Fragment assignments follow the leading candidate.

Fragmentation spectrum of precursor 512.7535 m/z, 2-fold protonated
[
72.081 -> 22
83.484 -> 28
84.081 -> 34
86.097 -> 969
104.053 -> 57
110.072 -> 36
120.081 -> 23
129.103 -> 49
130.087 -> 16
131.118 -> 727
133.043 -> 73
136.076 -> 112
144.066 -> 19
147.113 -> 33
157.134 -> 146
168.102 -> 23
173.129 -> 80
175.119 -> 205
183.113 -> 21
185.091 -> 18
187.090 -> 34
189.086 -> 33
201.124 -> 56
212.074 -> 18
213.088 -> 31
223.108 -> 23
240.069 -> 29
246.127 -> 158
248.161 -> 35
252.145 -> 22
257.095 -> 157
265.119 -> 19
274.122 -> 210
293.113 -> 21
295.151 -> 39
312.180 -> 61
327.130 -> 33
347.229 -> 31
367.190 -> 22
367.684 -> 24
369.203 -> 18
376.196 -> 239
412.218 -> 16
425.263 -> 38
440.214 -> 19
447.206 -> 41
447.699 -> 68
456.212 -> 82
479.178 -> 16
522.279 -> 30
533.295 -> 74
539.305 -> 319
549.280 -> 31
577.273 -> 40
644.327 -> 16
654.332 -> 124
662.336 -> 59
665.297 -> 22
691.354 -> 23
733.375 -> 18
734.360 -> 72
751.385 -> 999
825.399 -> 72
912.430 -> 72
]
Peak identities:
86.097 → imm L/I
110.072 → imm H
133.043 → imm C(cam)
175.119 → y1
185.091 → int. PD-CO
213.088 → int. PD
246.127 → a2
274.122 → b2
295.151 → y2-NH3
312.180 → y2
327.130 → int. PDN
367.190 → y6-H2O++
367.684 → y6-NH3++
376.196 → y6++
425.263 → y3
440.214 → int. PDNL
447.206 → y7-H2O++
447.699 → y7-NH3++
456.212 → y7++
522.279 → y4-NH3
539.305 → y4
577.273 → int. PDNLH
654.332 → y5
733.375 → y6-H2O
734.360 → y6-NH3
751.385 → y6
Possible sequences: {"LC(+57.02)PDNLHR": "99%"}
Modified residues: carbamidomethylation on C2
Elemental formula: C42H69N15O13S
Calculated monoisotopic mass: 1023.4920 Da
Intensity explained: 63%
Bond coverage: 7 of 7
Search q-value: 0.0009
Observed mass: 1023.492 Da
Cleavage: one end was not made by the enzyme

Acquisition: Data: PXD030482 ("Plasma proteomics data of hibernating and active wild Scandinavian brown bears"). Material from Ursus arctos arctos was analysed. For digestion, trypsin was used. For these measurements the instrument was Q Exactive HF and fragmentation was done by HCD.